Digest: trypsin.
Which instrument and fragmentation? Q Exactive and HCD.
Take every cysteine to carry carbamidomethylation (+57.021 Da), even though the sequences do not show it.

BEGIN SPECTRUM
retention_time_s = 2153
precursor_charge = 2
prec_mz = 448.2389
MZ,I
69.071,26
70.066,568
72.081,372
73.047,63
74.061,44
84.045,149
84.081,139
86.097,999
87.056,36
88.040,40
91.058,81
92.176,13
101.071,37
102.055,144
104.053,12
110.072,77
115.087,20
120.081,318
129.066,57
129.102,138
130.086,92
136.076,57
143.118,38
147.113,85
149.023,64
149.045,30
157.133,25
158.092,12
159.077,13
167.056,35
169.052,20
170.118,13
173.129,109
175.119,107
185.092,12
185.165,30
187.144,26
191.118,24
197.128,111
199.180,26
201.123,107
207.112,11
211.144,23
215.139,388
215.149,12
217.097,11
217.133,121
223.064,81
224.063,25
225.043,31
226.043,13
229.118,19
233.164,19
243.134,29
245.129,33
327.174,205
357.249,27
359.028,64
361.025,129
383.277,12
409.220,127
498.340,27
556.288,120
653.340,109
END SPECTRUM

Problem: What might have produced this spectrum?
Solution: EIPFSFR (good)

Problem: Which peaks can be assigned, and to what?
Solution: P immonium at 70.07, E-H2O immonium at 84.05, L/I immonium at 86.10, a1 at 102.06, F immonium at 120.08, y1-NH3 at 158.09, y1 at 175.12, int(IP) at 211.14, a2 at 215.14, int(PF-CO) at 217.13, b2 at 243.13, int(PF) at 245.13, y5++ at 327.17, y3 at 409.22, y4 at 556.29, y5 at 653.34

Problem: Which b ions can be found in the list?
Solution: b2.

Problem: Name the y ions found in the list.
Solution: y1, y3, y4 and y5.

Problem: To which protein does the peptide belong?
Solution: Uncharacterized protein (VSAL_II0585, B6ERK6), residues 15 to 21.